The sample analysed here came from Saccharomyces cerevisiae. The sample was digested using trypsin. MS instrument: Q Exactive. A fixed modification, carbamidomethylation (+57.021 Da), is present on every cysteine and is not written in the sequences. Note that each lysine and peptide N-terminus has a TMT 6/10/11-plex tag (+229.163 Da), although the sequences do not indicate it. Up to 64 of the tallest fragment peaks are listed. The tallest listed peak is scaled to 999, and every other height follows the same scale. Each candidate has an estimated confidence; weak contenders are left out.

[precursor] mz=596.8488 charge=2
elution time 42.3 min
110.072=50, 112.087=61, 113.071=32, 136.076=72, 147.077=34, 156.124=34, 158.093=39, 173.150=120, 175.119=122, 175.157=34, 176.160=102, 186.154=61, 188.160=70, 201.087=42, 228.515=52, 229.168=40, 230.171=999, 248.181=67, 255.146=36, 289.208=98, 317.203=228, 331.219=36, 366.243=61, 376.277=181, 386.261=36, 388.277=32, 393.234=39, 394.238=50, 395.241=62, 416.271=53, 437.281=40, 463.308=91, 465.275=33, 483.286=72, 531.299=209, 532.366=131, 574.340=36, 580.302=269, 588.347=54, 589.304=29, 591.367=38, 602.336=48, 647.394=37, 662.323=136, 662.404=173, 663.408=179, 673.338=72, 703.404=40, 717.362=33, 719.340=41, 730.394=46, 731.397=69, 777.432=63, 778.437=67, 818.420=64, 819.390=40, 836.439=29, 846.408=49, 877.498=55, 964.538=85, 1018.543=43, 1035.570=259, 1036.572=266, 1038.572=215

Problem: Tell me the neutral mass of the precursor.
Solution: It is 1191.683 Da, since (m/z − 1.00728) × 2 gives that value.

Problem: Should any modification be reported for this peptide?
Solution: No modification to report.

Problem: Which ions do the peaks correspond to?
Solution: 230.17: tag ion | 289.21: a1 | 317.20: b1 | 376.28: y1 | 388.28: a2 | 416.27: b2 | 463.31: y2 | 531.30: b3 | 574.34: y3-NH3 | 591.37: y3 | 602.34: b4 | 662.40: y4 | 730.39: b5 | 777.43: y5

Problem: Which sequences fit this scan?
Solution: SVDAQSK (almost certain)

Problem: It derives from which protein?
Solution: ATP-dependent bile acid permease (YBT1, P32386), residues 1404 to 1410.

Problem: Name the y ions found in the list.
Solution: y1, y2, y3, y4 and y5.

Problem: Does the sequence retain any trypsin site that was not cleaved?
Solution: None present.

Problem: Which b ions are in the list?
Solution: b1, b2, b3, b4 and b5.